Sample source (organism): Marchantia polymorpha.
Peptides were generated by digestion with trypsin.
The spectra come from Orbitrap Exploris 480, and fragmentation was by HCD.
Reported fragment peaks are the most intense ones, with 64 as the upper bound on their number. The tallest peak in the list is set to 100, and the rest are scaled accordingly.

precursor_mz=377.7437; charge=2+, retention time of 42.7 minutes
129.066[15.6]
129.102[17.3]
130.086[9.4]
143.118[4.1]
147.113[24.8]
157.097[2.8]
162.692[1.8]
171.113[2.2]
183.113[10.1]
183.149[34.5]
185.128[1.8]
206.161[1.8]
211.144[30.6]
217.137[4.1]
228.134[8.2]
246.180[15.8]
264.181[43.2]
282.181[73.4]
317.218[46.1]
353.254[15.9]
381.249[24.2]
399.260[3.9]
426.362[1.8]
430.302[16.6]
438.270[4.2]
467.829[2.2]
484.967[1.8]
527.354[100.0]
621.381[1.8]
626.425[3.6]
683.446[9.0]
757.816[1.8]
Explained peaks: 527.35 y5; 282.18 internal PIA; 317.22 y3; 264.18 y5²⁺; 183.15 internal PI-CO; 211.14 internal PI; 147.11 y1; 381.25 internal VPIA; 129.10 y1-H2O; 430.30 y4; 246.18 y2; 129.07 b2; 130.09 y1-NH3; 683.45 y7; 228.13 b3; 438.27 b5; 143.12 internal AV-CO; 626.43 y6; 157.10 internal GV; 171.11 internal AV; 185.13 internal IA
Possible sequences:
  AGVPIAVK, 99%
Modified residues: none | Chemical formula: C35H63N9O9 | Monoisotopic mass: 753.4749 Da | Share of listed intensity explained: 91% | Bonds covered: 7 of 7 | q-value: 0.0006 | From protein: Glutamyl-tRNA(Gln) amidotransferase subunit A, chloroplastic/mitochondrial (GATA, A0A176WIP2) | Location: 124-131 | Taxon: Marchantia polymorpha | Neutral mass: 753.473 Da | Cleavage: one end was not made by the enzyme